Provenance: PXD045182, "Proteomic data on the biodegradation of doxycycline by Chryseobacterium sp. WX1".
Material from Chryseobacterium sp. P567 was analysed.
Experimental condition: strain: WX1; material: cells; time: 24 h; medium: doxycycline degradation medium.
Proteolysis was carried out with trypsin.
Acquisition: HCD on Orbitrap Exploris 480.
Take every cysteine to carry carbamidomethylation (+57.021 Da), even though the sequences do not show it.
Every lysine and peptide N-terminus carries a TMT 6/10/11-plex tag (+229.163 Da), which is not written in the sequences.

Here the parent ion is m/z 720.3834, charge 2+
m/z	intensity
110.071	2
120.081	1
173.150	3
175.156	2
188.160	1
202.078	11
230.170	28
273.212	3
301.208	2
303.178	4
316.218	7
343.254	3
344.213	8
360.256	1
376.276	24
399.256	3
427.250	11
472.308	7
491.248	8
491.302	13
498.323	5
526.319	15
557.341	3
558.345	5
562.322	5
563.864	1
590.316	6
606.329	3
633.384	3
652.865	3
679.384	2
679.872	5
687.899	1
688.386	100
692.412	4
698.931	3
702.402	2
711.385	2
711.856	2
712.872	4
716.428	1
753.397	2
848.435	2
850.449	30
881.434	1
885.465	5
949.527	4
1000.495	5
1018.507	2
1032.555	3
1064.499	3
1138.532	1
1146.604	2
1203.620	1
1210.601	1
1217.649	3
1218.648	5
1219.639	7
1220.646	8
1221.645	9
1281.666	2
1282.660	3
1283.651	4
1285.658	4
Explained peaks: y(1) = 376.276, y(2) = 491.302, y(3) = 606.329, y(4) = 753.397, y(5) = 850.449, y(6) = 949.527, b(1) = 344.213, b(2) = 491.248, b(3) = 590.316, b(7) = 1064.499, y(7)-CH4SO = 1032.555, b(2)-CH4SO = 427.250, b(3)-CH4SO = 526.319, b(6)-CH4SO = 885.465, b(7)-CH4SO = 1000.495, a(1) = 316.218, a(3) = 562.322, prec-CH4SO²⁺ = 688.386, F immonium = 120.081, whole tag = 230.170
Peptide call: NM[Oxidation]VPFDDK
Estimated confidence: very high
Mods: oxidation on M2 | Chemical formula: C58[13C]8H104N12[15N]2O19S | Calculated mass: 1438.7532 Da | Error: -0.7 ppm | Matched intensity: 66% | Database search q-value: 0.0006 | Observed mass: 1438.752 Da | Residues the ladder does not order: none